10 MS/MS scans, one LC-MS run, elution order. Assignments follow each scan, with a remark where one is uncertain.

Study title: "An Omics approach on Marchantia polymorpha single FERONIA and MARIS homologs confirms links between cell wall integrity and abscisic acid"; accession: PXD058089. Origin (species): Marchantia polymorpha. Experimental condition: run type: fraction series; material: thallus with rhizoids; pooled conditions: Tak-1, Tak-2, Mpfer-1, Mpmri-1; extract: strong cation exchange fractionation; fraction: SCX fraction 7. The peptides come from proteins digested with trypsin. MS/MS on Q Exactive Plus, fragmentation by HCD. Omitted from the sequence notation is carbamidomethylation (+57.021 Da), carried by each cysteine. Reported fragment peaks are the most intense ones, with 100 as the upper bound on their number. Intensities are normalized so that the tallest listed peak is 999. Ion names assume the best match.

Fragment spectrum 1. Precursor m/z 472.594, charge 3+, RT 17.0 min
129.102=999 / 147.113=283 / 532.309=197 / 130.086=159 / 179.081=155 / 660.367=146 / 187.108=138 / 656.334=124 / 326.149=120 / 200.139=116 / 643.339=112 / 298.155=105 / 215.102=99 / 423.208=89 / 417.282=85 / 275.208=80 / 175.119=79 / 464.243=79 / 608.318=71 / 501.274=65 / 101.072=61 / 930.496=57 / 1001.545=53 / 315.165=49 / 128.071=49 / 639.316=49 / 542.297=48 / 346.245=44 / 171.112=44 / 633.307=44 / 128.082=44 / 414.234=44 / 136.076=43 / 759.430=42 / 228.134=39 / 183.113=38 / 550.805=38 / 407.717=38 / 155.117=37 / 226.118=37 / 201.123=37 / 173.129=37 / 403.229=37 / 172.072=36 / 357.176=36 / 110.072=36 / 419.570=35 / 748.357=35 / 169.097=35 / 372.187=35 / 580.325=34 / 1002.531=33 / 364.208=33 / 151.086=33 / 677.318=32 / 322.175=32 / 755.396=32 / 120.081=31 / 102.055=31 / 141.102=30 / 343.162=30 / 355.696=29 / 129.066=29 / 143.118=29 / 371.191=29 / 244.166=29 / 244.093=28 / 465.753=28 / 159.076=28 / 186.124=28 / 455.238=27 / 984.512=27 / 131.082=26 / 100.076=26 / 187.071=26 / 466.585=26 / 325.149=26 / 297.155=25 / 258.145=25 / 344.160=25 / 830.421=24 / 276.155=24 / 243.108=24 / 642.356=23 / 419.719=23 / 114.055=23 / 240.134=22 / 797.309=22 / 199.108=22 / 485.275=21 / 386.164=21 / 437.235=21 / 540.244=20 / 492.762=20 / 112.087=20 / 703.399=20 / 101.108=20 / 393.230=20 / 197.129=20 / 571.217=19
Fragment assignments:
147.113,y1 +K
275.208,y2 +K
346.245,y3 +A
417.282,y4 +A
532.309,y5 +D
660.367,y6 +Q
759.430,y7 +V
437.235,y8^2+ +N
930.496,y9 +G
465.753,y9^2+
1001.545,y10 +A
501.274,y10^2+
550.805,y11^2+ +V
608.318,y12^2+ +D
200.139,b2 +AK
315.165,b3 +D
414.234,b4 +V
485.275,b5 +A
542.297,b6 +G
656.334,b7 +N
755.396,b8 +V
129.102,y1-18
130.086,y1-17
258.145,y5-17^2+
642.356,y6-18
643.339,y6-17
322.175,y6-17^2+
984.512,y10-17
492.762,y10-17^2+
183.113,b2-17
297.155,b3-18
199.108,b4-17^2+
639.316,b7-17
466.585,precursor-17^3+
228.134,internal VAG
243.108,internal AGN
343.162,internal VQD
386.164,internal QDAA
101.072,immonium Q
101.108,immonium K
Likeliest peptide: AKDVAGNVQDAAKK isolated at M+1 (very strong)

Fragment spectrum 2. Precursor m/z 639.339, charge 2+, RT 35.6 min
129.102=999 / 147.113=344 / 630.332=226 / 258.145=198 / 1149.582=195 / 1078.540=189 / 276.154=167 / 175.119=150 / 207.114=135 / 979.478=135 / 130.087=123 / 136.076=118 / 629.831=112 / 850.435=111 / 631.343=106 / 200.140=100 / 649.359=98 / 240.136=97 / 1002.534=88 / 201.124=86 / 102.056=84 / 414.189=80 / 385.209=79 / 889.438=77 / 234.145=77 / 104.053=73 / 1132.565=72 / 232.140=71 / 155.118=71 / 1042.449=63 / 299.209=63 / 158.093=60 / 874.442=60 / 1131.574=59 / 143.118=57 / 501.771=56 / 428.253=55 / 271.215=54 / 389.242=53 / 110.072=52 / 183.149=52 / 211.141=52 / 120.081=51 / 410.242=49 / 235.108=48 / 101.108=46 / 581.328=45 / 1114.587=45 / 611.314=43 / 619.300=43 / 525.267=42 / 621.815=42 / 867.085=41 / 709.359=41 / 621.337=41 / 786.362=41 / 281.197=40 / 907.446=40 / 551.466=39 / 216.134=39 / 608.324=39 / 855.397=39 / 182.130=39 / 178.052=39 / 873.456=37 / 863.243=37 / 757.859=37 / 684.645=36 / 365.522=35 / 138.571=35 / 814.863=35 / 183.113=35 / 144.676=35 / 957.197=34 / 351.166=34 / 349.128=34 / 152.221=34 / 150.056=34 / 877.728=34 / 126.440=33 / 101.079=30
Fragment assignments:
147.113,y1 +K
276.154,y2 +E
389.242,y3 +L
649.359,y5 +P(+15.99)F
850.435,y7 +NS
979.478,y8 +E
1078.540,y9 +V
1149.582,y10 +A
200.140,b2 +KA
299.209,b3 +V
428.253,b4 +E
889.438,b8
1002.534,b9 +L
501.771,b9^2+
1131.574,b10 +E
129.102,y1-18
130.087,y1-17
258.145,y2-18
631.343,y5-18
1132.565,y10-17
182.130,b2-18
183.113,b2-17
281.197,b3-18
410.242,b4-18
525.267,b5-17
611.314,b6-18
101.108,a1
271.215,a3
630.332,precursor-18^2+
102.056,immonium E
120.081,immonium F
Likeliest peptide: KAVENSP(+15.99)FLEK (moderate)

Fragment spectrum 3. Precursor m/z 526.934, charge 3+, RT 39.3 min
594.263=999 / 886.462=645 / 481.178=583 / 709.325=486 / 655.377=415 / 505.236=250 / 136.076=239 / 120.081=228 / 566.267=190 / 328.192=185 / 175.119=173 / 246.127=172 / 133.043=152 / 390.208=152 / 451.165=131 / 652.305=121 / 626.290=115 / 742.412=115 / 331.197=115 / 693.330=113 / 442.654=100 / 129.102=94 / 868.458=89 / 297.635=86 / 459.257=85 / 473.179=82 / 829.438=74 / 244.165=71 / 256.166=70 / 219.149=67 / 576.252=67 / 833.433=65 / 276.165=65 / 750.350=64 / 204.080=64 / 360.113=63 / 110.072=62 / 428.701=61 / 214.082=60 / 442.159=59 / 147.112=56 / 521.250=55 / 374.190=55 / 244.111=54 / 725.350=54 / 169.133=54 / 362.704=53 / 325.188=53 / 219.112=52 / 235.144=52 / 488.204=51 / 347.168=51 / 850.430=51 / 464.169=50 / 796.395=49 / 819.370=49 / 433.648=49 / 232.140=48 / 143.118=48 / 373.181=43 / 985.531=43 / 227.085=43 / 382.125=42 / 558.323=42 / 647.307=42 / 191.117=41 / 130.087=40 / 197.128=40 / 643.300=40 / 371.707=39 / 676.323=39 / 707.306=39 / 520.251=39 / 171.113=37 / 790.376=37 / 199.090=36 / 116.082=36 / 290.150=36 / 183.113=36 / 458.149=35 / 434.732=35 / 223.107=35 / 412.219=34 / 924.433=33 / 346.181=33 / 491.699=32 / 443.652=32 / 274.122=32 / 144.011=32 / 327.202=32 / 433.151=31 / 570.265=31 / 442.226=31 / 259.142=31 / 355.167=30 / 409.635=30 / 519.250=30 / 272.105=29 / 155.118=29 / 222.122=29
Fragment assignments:
147.112,y1 +K
244.165,y2 +P
331.197,y3 +S
459.257,y4 +Q
558.323,y5 +V
655.377,y6 +P
328.192,y6^2+
742.412,y7 +S
371.707,y7^2+
829.438,y8 +S
886.462,y9 +G
985.531,y10 +V
481.178,b5
594.263,b6 +L
297.635,b6^2+
693.330,b7 +V
347.168,b7^2+
750.350,b8 +G
129.102,y1-18
130.087,y1-17
442.226,y4-17
362.704,y7-18^2+
868.458,y9-18
434.732,y9-18^2+
576.252,b6-18
819.370,b9-18
566.267,a6
169.133,internal PV-28
197.128,internal PV
325.188,internal PVQ
327.202,internal NLV
412.219,internal SPVQ
110.072,immonium H
Likeliest peptide: HGN(+0.98)GNLVGSSPVQSPK (moderate) / HGNGN(+0.98)LVGSSPVQSPK (very weak)

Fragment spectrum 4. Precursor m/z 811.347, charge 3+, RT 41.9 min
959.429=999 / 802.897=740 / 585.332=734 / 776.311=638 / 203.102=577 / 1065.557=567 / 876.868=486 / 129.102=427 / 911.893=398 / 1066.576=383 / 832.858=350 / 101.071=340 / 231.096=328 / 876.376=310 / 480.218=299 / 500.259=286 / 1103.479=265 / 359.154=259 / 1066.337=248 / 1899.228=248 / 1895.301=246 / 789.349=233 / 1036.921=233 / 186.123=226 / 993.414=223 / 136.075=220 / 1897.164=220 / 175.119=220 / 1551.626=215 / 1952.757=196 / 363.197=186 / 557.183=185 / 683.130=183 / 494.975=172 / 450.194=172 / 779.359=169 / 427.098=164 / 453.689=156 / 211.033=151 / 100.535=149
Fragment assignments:
175.119,y1 +R
363.197,y3 +ST
500.259,y4 +H
959.429,y9
480.218,y9^2+
1103.479,y11 +GS
1551.626,y16
776.311,y16^2+
832.858,y17^2+ +I
876.376,y18^2+ +S
911.893,y19^2+ +A
993.414,y20^2+ +Y
1036.921,y21^2+ +S
231.096,b2 +TE
359.154,b3 +Q
203.102,a2
450.194,internal QSYA
101.071,immonium Q
136.075,immonium Y
Likeliest peptide: TEQSYASIGGSSCGSPSGSMHSTR isolated at M+1 (very strong)

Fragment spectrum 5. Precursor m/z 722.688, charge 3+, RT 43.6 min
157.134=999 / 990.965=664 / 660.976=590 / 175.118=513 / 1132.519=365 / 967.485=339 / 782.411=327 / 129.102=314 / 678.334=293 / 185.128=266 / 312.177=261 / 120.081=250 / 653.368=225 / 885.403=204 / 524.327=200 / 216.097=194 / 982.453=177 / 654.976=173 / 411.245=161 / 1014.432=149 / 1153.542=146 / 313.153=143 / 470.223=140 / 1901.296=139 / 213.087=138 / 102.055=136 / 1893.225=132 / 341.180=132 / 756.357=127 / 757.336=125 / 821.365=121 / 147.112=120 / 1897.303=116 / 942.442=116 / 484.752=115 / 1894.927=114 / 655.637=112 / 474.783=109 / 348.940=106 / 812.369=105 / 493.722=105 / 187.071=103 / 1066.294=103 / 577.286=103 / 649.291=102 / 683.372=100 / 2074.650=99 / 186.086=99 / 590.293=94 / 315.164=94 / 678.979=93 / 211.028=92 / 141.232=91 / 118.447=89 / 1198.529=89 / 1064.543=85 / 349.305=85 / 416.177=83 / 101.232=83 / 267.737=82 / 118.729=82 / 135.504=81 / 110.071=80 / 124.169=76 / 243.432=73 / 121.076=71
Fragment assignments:
175.118,y1 +R
312.177,y2 +H
411.245,y3 +V
524.327,y4 +L
653.368,y5 +E
782.411,y6 +E
967.485,y8 +GQ
1153.542,y10 +GE
577.286,y10^2+
756.357,y14^2+
942.442,y17^2+ +DKE
990.965,y18^2+ +P
660.976,y18^3+
185.128,b2 +AL
821.365,b16^2+
982.453,y18-17^2+
812.369,b16-18^2+
157.134,a2
186.086,internal GQ
187.071,internal GE
213.087,internal PD
341.180,internal PDK
470.223,internal PDKE
102.055,immonium E
110.071,immonium H
Likeliest peptide: ALPDKETGEAGEGQEELVHR isolated at M+1 (very strong)

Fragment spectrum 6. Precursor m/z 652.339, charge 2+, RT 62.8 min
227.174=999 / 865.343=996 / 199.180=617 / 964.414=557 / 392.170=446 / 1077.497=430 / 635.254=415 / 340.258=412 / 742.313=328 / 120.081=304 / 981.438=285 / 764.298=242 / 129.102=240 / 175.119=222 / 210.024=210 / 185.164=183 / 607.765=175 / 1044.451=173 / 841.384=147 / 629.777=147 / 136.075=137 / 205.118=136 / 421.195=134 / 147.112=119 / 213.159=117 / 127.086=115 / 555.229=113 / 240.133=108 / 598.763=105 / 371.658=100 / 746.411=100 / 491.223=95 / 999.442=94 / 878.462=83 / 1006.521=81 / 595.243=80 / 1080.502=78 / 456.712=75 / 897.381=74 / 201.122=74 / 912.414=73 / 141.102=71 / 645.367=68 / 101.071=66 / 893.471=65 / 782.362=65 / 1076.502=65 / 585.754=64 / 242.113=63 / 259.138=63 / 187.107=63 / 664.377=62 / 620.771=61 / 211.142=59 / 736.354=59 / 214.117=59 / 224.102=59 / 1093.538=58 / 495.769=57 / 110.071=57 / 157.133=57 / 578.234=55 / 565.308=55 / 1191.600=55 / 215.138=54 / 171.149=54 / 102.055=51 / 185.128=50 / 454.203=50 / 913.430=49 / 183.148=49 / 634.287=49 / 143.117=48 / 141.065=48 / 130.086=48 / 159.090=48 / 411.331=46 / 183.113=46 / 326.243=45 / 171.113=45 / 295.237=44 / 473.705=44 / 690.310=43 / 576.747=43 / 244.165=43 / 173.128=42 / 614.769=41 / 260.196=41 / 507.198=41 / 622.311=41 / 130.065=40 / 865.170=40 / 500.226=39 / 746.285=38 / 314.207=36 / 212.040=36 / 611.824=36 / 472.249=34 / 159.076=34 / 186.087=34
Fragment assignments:
175.119,y1 +R
392.170,y3 +GC
507.198,y4 +N(+0.98)
578.234,y5 +A
635.254,y6 +G
764.298,y7 +E
865.343,y8 +T
964.414,y9 +V
1077.497,y10 +L
227.174,b2 +LL
340.258,b3 +L
746.285,y7-18
473.705,y9-18^2+
199.180,a2
173.128,internal VT-28
183.113,internal VT-18
185.164,internal LV-28
201.122,internal VT
213.159,internal LV
314.207,internal LVT
326.243,internal LLV
102.055,immonium E
Likeliest peptide: LLLVTEGAN(+0.98)GCR (very strong)

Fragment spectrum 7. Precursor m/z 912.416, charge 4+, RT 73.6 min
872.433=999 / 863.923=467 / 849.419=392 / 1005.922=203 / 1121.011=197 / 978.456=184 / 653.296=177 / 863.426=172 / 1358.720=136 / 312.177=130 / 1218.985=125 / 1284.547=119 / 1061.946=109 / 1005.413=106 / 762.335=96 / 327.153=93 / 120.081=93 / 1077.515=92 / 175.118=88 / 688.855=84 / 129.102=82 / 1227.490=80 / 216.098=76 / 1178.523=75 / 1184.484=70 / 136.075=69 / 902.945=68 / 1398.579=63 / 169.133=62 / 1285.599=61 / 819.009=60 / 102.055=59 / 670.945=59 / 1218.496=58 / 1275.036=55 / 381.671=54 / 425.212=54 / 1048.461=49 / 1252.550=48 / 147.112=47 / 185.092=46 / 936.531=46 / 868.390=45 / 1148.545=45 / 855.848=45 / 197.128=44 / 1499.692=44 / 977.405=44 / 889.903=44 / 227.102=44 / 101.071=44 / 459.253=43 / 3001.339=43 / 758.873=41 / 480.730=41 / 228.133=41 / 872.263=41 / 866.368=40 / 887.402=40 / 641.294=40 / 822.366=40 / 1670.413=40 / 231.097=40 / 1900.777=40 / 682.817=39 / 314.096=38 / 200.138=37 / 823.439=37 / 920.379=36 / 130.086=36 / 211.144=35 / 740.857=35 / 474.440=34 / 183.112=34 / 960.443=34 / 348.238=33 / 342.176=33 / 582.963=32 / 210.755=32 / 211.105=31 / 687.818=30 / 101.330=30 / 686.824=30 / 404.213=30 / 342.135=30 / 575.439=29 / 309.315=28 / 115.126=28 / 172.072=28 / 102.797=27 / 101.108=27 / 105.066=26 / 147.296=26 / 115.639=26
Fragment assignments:
175.118,y1 +R
312.177,y2 +H
653.296,y5 +PED
327.153,y5^2+
849.419,y7 +PV
425.212,y7^2+
978.456,y8 +E
1077.515,y9 +V
889.903,y31^4+
216.098,b2 +SQ
1005.413,b18^2+
1061.946,b19^2+ +I
1227.490,b22^2+ +EDS
960.443,y8-18
480.730,y8-18^2+
1218.496,b22-18^2+
1218.985,b22-17^2+
1275.036,b23-18^2+
101.071,immonium Q
102.055,immonium E
1005.922,b18^2+ iso1
Likeliest peptide: SQSQTLAHDCDTHEVENGIEDSLVEPVPEDHR isolated at M+3 (moderate) / SQSQ(+0.98)TLAHDCDTHEVENGIEDSLVEPVPEDHR isolated at M+2 (very weak) / SQSQTLAHDCDTHEVEN(+0.98)GIEDSLVEPVPEDHR isolated at M+2 (very weak)

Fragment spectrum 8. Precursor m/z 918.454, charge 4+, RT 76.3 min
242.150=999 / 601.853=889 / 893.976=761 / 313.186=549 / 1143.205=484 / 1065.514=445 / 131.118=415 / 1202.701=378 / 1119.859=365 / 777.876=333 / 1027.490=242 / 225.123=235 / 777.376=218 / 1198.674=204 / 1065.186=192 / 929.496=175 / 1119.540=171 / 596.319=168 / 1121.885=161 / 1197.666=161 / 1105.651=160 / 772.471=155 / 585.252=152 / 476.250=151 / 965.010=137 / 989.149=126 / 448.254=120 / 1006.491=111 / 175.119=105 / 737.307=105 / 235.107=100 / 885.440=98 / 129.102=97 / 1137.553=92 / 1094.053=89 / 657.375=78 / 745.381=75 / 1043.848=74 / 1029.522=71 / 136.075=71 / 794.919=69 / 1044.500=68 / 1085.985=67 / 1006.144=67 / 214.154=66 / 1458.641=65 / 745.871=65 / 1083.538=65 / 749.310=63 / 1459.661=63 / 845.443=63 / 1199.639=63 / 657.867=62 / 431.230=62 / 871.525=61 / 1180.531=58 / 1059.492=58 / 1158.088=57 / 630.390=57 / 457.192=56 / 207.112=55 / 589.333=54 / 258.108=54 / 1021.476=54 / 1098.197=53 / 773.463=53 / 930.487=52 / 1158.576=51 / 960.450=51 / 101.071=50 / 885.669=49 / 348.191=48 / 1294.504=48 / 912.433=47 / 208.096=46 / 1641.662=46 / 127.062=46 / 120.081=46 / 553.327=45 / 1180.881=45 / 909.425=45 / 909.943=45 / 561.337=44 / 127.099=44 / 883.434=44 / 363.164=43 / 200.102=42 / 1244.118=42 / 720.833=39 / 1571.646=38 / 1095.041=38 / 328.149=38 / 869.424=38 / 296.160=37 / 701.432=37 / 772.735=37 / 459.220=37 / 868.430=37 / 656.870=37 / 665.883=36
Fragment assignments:
175.119,y1 +R
630.390,y6
701.432,y7 +A
772.471,y8 +A
871.525,y9 +V
1105.651,y11 +PH
553.327,y11^2+
1202.701,y12 +P
601.853,y12^2+
665.883,y13^2+ +Q
794.919,y15^2+ +EE
845.443,y16^2+ +T
893.976,y17^2+ +P
596.319,y17^3+
929.496,y18^2+ +A
965.010,y19^2+ +A
1029.522,y20^2+ +E
1094.053,y21^2+ +E
1158.088,y22^2+ +K
989.149,y28^3+
1027.490,y29^3+ +D
1065.186,y30^3+ +I
1119.540,y31^3+ +Y
1143.205,y32^3+ +A
242.150,b2 +LQ
313.186,b3 +A
476.250,b4 +Y
589.333,b5 +I
656.870,y13-18^2+
657.375,y13-17^2+
1199.639,y23-18^2+
225.123,b2-17
296.160,b3-17
459.220,b4-17
214.154,a2
448.254,a4
561.337,a5
200.102,internal QA
207.112,internal AY-28
235.107,internal AY
258.108,internal EQ
328.149,internal PTE
348.191,internal AYI
363.164,internal QAY
457.192,internal PTEE
585.252,internal PTEEQ
101.071,immonium Q
136.075,immonium Y
1065.514,y30^3+ iso1
Likeliest peptide: LQAYIDSM(+15.99)EDATKEEAAPTEEQPPHVAAGALLTR isolated at M+2 (very strong)

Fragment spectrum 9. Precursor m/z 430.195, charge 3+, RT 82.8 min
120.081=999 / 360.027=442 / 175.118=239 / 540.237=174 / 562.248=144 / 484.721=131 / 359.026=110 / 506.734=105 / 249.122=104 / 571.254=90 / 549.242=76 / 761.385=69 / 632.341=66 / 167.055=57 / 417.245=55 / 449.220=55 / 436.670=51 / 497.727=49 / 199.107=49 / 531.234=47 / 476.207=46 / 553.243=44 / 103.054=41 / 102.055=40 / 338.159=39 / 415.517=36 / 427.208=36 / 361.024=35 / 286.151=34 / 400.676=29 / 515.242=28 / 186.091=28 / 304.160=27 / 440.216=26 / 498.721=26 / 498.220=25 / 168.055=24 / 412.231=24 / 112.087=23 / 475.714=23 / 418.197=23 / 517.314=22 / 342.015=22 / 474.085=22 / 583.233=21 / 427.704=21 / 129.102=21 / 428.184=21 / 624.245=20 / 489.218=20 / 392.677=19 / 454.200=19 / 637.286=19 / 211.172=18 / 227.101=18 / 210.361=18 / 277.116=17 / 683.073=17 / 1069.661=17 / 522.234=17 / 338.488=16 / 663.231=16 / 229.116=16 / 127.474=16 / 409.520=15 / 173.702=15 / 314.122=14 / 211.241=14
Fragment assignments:
175.118,y1 +R
304.160,y2 +E
417.245,y3 +L
392.677,y6^2+ +ITD(+37.95)
449.220,y7^2+ +I
506.734,y8^2+ +D
338.159,y8^3+
571.254,y9^2+ +E
277.116,b2 +FE
286.151,y2-18
440.216,y7-18^2+
497.727,y8-18^2+
498.220,y8-17^2+
562.248,y9-18^2+
249.122,a2
229.116,internal DI
102.055,immonium E
112.087,immonium R-17
120.081,immonium F
498.721,y8-17^2+ iso1
Likeliest peptide: FEDIITDLER + a calcium ion in place of two protons (+37.947 Da) (site open) (strong)

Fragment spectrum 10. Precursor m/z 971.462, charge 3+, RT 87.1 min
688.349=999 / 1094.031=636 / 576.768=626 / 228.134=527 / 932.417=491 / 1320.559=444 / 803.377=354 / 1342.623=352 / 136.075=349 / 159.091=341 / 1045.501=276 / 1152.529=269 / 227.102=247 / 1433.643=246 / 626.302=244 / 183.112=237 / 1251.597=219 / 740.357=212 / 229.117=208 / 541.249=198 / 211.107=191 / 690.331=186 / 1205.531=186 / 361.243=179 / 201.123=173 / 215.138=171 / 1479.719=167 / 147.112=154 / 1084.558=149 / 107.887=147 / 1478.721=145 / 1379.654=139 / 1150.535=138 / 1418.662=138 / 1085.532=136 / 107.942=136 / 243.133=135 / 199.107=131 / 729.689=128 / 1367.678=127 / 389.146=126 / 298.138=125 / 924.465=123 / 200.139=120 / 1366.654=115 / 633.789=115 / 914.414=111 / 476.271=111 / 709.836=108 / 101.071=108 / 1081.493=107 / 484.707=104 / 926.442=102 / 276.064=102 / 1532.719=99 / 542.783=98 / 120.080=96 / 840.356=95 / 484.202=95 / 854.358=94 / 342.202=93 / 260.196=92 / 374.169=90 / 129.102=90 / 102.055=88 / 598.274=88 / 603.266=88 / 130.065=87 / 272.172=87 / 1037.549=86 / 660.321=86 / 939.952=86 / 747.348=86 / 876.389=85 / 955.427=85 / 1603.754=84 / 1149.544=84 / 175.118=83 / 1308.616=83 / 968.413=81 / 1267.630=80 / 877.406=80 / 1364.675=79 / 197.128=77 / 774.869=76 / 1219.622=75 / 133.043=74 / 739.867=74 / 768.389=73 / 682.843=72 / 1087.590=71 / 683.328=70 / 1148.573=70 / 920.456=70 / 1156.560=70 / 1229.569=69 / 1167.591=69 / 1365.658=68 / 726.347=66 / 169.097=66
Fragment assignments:
147.112,y1 +K
260.196,y2 +L
361.243,y3 +T
476.271,y4 +D
688.349,y6 +PD
803.377,y7 +D
932.417,y8 +E
1045.501,y9 +L
1205.531,y10 +C
603.266,y10^2+
1320.559,y11 +D
1433.643,y12 +I
1532.719,y13 +V
1603.754,y14 +A
1229.569,y21^2+
1342.623,y23^2+ +PE
228.134,b2 +IN
598.274,b10^2+
1308.616,b11 +L
1379.654,b12 +A
690.331,b12^2+
1478.721,b13 +V
739.867,b13^2+
129.102,y1-18
914.414,y8-18
211.107,b2-17
1152.529,b20-17^2+
200.139,a2
374.169,internal PEF
389.146,internal IDC
101.071,immonium Q
102.055,immonium E
120.080,immonium F
133.043,immonium C(cam)
1479.719,b13 iso1
Likeliest peptide: INPEFAEEHQLAVIDCLEDPDDTLK isolated at M+1 (very strong)